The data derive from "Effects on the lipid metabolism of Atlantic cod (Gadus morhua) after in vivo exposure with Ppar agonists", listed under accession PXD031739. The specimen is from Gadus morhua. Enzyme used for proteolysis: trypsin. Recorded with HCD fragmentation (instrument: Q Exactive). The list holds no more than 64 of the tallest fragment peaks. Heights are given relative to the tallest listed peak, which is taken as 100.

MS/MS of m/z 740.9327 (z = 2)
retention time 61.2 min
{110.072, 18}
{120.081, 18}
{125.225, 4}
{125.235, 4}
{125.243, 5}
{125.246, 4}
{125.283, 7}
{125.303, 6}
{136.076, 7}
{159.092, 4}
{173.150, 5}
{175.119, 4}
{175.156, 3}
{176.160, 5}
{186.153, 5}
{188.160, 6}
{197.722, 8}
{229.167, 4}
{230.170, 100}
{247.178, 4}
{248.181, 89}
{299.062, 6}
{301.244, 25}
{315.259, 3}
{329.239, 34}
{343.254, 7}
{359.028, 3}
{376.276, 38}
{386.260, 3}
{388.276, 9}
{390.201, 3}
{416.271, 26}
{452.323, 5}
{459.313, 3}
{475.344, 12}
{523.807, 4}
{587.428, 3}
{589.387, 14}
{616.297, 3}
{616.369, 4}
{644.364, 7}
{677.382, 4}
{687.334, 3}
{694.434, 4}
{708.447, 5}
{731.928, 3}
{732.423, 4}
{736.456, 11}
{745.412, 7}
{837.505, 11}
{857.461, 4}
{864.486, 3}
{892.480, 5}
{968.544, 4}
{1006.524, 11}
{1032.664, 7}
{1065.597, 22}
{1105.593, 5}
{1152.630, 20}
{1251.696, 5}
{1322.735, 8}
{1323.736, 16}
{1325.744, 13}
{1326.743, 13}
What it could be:
1. (+229.16)-VSPMTFNVK(+229.16) (0.99)
Chemical formula: C62[13C]8H115N13[15N]2O17S; Theoretical neutral mass: 1479.8525 Da; Mass error: -1.1 ppm; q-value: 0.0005; From protein: Caveolae associated protein 2a (CAVIN2, A0A8C5CVY2); Residues: 334-342
Annotation: 120.081 is imm. F; 230.170 is whole tag; 301.244 is a1; 329.239 is b1; 376.276 is y1; 388.276 is a2; 416.271 is b2; 475.344 is y2; 589.387 is y3; 616.369 is a4; 644.364 is b4; 731.928 is precursor-H2O++; 732.423 is precursor-NH3++; 736.456 is y4; 745.412 is b5; 837.505 is y5; 864.486 is a6; 892.480 is b6; 968.544 is y6; 1006.524 is b7; 1065.597 is y7; 1105.593 is b8; 1152.630 is y8